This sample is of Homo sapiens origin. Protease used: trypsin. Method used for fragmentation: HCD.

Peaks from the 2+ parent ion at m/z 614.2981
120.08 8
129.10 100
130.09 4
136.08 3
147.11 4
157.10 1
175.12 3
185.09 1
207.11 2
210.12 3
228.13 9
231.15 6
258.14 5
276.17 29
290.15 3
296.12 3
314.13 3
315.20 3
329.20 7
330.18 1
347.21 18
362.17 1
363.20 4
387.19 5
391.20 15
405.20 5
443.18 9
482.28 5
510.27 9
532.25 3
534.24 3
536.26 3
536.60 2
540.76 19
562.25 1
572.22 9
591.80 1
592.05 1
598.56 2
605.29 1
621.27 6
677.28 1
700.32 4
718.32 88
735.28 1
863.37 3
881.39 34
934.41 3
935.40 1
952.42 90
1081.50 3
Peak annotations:
129.10	y1-H2O
718.32	y6
881.39	y7
276.17	b2
540.76	y9^2
347.21	b3
572.22	internal PSEEE
443.18	internal PSEE
510.27	b4
120.08	Imm-F
329.20	b3-H2O
621.27	y5
482.28	a4
387.19	y3-H2O
258.14	y2-H2O
405.20	y3
363.20	internal KAY
147.11	y1
700.32	y6-H2O
130.09	y1-NH3
532.25	b9-H2O^2
534.24	y4
296.12	internal PSE-H2O
934.41	y8-H2O
136.08	Imm-Y
314.13	internal PSE
863.37	y7-H2O
185.09	internal PS
157.10	internal PS-CO
605.29	precursor-H2O^2
935.40	b8-NH3
330.18	b3-NH3
Assignment: FKAYPSEEEK
Certainty: confident, 99%
Calculated mass: 1226.5819 Da